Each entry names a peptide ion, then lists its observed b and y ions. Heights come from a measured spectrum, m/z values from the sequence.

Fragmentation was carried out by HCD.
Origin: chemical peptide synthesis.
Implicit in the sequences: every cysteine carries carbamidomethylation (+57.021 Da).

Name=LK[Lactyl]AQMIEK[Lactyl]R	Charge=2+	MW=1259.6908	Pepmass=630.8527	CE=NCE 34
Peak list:
947.498 | 100 y7 / 314.207 | 24 b2 / 876.461 | 24 y6 / 748.402 | 22 y5 / 175.119 | 13 y1 / 375.235 | 12 y2
617.362 | 11 y4 / 504.278 | 10 y3 / 385.245 | 8 b3 / 1147.614 | 7 y8 / 574.311 | 2 y8^2 / 513.303 | 2 b4
644.344 | 1 b5

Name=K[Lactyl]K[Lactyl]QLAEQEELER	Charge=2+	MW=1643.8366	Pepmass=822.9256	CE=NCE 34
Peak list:
1244.612 | 100 y10 / 1003.469 | 84 y8 / 1116.553 | 69 y9 / 401.239 | 62 b2 / 932.432 | 47 y7 / 175.119 | 43 y1
529.298 | 40 b3 / 1228.606 | 27 b9 / 803.389 | 19 y6 / 675.331 | 16 y5 / 546.288 | 16 y4 / 1444.728 | 12 y11
304.162 | 10 y2 / 417.246 | 9 y3

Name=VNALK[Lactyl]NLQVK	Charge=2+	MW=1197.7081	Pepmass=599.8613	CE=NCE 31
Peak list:
147.113 | 100 y1 / 214.119 | 86 b2 / 801.483 | 85 y6 / 285.156 | 70 b3 / 985.604 | 52 y8 / 601.367 | 35 y5
914.567 | 30 y7 / 374.240 | 24 y3 / 246.181 | 22 y2 / 457.787 | 17 y7^2 / 487.324 | 14 y4 / 1099.647 | 9 y9
550.327 | 6 y9^2 / 301.187 | 5 y5^2 / 477.274 | 4 b8^2 / 493.306 | 4 y8^2 / 598.356 | 3 b5 / 398.240 | 2 b4
401.245 | 2 y6^2 / 953.541 | 2 b8

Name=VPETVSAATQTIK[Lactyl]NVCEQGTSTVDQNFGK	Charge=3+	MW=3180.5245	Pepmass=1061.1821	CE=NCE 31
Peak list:
806.433 | 100 b15^2 / 708.331 | 97 y6 / 1153.548 | 93 y11 / 204.134 | 79 y2 / 995.479 | 68 y9 / 807.400 | 56 y7
351.203 | 51 y3 / 465.246 | 47 y4 / 908.447 | 47 y8 / 1198.631 | 31 b12 / 526.287 | 31 b5 / 593.304 | 30 y5
755.393 | 26 b8 / 147.113 | 25 y1 / 427.219 | 24 b4 / 1085.547 | 23 b11 / 756.899 | 21 b14^2 / 984.500 | 21 b10
1410.650 | 19 y13 / 856.441 | 19 b9 / 699.877 | 19 b13^2 / 577.278 | 15 y11^2 / 1096.527 | 14 y10 / 197.128 | 13 b2
613.319 | 13 b6 / 1281.607 | 8 y12 / 1512.790 | 7 b14 / 233.126 | 7 y4^2 / 684.356 | 6 b7 / 1398.747 | 5 b13
1014.999 | 3 b18^2 / 1416.172 | 2 b26^2 / 404.203 | 2 y7^2 / 950.970 | 2 b17^2 / 1359.150 | 1 b25^2 / 1049.000 | 1 y18^2
1611.859 | 1 b15 / 1783.792 | 1 y16

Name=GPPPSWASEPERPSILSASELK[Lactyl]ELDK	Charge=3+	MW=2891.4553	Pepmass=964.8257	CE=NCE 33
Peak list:
1369.698 | 100 y24^2 / 1321.171 | 63 y23^2 / 155.081 | 58 b2 / 992.534 | 20 y17^2 / 1136.089 | 17 y20^2 / 252.134 | 17 b3
1229.129 | 15 y21^2 / 147.113 | 13 y1 / 1272.645 | 11 y22^2 / 1100.571 | 10 y19^2 / 375.224 | 9 y3 / 262.140 | 7 y2
817.467 | 7 y6 / 504.266 | 7 y4 / 1191.610 | 6 y10 / 704.383 | 6 y5 / 1057.055 | 5 y18^2 / 1033.541 | 5 y8
1601.863 | 5 y14 / 1984.060 | 4 y17 / 436.219 | 3 b5 / 349.187 | 3 b4 / 1104.578 | 3 y9 / 693.336 | 3 b7
622.298 | 2 b6 / 1095.047 | 2 b21^2

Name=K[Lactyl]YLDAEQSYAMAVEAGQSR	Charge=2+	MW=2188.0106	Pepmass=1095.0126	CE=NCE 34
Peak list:
175.119 | 100 y1 / 1269.589 | 61 y12 / 817.416 | 51 y8 / 518.268 | 45 y5 / 1019.494 | 44 y10 / 1397.648 | 43 y13
948.457 | 43 y9 / 647.311 | 36 y6 / 1712.754 | 36 y16 / 477.271 | 35 b3 / 1597.728 | 27 y15 / 746.379 | 27 y7
364.187 | 27 b2 / 1526.690 | 20 y14 / 447.231 | 17 y4

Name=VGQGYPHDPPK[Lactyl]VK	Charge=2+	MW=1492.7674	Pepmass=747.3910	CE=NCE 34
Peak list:
640.403 | 100 y5 / 989.541 | 35 y8 / 854.379 | 24 b8 / 147.113 | 22 y1 / 246.181 | 15 y2 / 543.350 | 10 y4
495.274 | 10 y8^2 / 342.177 | 7 b4 / 446.297 | 6 y3

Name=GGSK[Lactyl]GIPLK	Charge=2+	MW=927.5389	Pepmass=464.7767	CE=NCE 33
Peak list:
357.250 | 100 y3 / 147.113 | 42 y1 / 527.355 | 36 y5 / 260.197 | 16 y2 / 727.471 | 11 y6 / 115.050 | 5 b2
470.334 | 5 y4 / 814.503 | 5 y7 / 364.239 | 5 y6^2 / 459.220 | 3 b5 / 202.082 | 3 b3 / 407.755 | 3 y7^2
402.198 | 3 b4 / 572.304 | 2 b6 / 669.357 | 1 b7 / 436.266 | 1 y8^2

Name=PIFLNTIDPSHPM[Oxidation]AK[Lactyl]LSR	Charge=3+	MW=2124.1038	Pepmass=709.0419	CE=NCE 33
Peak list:
211.144 | 100 b2 / 606.314 | 92 y10^2 / 890.476 | 70 y7 / 358.213 | 56 b3 / 1211.620 | 43 y10 / 175.119 | 32 y1
663.827 | 26 y11^2 / 957.991 | 25 y16^2 / 514.271 | 21 y8^2 / 1326.647 | 21 y11 / 445.742 | 18 y7^2 / 720.369 | 16 y12^2
646.388 | 15 y5 / 770.893 | 13 y13^2 / 827.914 | 13 y14^2 / 884.457 | 12 y15^2 / 875.945 | 11 b15^2 / 1027.535 | 10 y8
932.487 | 10 b16^2 / 375.235 | 8 y3 / 1439.731 | 8 y12 / 575.351 | 7 y4 / 914.498 | 7 b8 / 471.297 | 6 b4

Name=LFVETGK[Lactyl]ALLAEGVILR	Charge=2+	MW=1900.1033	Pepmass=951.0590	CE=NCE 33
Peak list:
1054.662 | 100 y10 / 261.160 | 89 b2 / 1412.847 | 83 y13 / 1311.799 | 77 y12 / 983.625 | 73 y9 / 757.457 | 72 y7
870.541 | 65 y8 / 1541.890 | 45 y14 / 175.119 | 41 y1 / 557.377 | 32 y5 / 1254.778 | 26 y11 / 686.420 | 26 y6
360.228 | 18 b3 / 1640.958 | 15 y15 / 401.287 | 14 y3 / 288.203 | 12 y2 / 489.271 | 5 b4 / 656.403 | 5 y12^2
918.493 | 5 b8

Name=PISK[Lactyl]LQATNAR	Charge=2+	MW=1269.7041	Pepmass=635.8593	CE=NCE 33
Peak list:
1060.575 | 100 y9 / 660.342 | 40 y6 / 773.426 | 40 y7 / 973.543 | 20 y8 / 211.144 | 18 b2 / 532.284 | 18 y5
1173.659 | 16 y10 / 175.119 | 15 y1 / 298.176 | 12 b3 / 498.292 | 10 b4 / 461.247 | 9 y4 / 611.376 | 3 b5
360.199 | 3 y3 / 246.156 | 2 y2

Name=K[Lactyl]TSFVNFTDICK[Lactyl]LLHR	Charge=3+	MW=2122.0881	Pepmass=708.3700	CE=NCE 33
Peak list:
312.178 | 100 y2 / 175.119 | 94 y1 / 425.262 | 90 y3 / 302.171 | 84 b2 / 738.462 | 67 y5 / 538.346 | 64 y4
389.203 | 34 b3 / 749.383 | 26 b6 / 536.271 | 19 b4 / 635.340 | 17 b5 / 911.469 | 14 y14^2 / 1112.526 | 12 b9
896.451 | 9 b7 / 369.735 | 6 y5^2